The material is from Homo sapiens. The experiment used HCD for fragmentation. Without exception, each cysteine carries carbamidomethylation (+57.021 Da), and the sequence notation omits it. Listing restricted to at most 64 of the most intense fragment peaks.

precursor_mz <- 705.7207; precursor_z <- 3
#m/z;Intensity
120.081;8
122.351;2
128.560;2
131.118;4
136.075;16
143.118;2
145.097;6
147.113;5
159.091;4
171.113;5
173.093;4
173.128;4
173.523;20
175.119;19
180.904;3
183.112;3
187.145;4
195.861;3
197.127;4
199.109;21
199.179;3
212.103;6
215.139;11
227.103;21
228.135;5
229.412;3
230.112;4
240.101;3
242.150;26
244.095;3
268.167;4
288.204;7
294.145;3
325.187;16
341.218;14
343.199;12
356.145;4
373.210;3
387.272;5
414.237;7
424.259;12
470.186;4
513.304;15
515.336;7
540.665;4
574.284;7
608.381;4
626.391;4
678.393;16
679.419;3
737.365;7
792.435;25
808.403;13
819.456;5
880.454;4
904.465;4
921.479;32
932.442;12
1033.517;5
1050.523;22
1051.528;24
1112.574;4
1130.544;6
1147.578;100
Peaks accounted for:
175.119 y1 +R
288.204 y2 +L
387.272 y3 +V
515.336 y4 +Q
678.393 y5 +Y
792.435 y6 +N
921.479 y7 +E
1050.523 y8 +E
1147.578 y9 +P
574.284 y9^2
173.093 b2 +AT
414.237 b4 +LQ
513.304 b5 +V
626.391 b6 +L
904.465 y7-NH3
1130.544 y9-NH3
268.167 b3-H2O
608.381 b6-H2O
145.097 a2
187.145 internal-TL-CO
197.127 internal-TL-H2O
199.109 internal-PE-CO
212.103 internal-QT-H2O
215.139 internal-TL
227.103 internal-PE
228.135 internal-QV
230.112 internal-QT
242.150 internal-LQ
244.095 internal-EN
325.187 internal-TLQ-H2O
341.218 internal-LQV
343.199 internal-TLQ
356.145 internal-PEE
470.186 internal-PEEN
136.075 Imm-Y
1051.528 y8 iso1
Putative peptide: ATLQVLQTLPEENYQVLR - very strong
Modified residues: none | Elemental formula: C94H155N25O30 | Error: +1.5 ppm | Backbone bonds with an ion: 13 of 17 | Protein: Rho GTPase-activating protein 1 (ARHGAP1, Q07960) | Residues: 352-369 | Order not fixed by the main ion series: A1-T2, L3-Q4, Q7-L9